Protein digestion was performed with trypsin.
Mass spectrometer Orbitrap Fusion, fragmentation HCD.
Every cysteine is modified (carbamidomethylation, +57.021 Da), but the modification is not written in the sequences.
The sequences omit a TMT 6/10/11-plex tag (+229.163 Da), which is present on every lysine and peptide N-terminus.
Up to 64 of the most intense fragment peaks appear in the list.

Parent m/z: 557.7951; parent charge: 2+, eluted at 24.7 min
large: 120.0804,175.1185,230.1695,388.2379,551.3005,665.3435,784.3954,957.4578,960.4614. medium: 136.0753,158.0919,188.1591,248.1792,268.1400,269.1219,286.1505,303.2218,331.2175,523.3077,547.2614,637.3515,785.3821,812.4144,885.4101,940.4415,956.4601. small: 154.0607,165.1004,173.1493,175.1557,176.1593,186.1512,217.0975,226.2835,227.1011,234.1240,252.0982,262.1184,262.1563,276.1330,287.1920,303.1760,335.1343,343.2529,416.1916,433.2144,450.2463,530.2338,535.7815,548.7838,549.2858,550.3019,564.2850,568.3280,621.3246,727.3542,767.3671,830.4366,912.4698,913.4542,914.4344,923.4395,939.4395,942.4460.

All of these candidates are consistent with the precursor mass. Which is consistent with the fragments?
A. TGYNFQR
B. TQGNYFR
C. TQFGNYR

A (TGYNFQR).

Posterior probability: 0.99
Ion assignments:
F immonium: 120.0804
Y immonium: 136.0753
y1-NH3: 158.0919
y1: 175.1185
intact tag: 230.1695
int. NF-CO: 234.1240
int. NF: 262.1184
int. FQ: 276.1330
y2-NH3: 286.1505
y2: 303.1760
a1: 303.2218
b1: 331.2175
int. GYN: 335.1343
b2: 388.2379
y3-NH3: 433.2144
y3: 450.2463
a3: 523.3077
y4-NH3: 547.2614
prec-H2O++: 548.7838
prec-NH3++: 549.2858
b3: 551.3005
y4: 564.2850
a4: 637.3515
b4: 665.3435
y5: 727.3542
b5: 812.4144
b6-NH3: 923.4395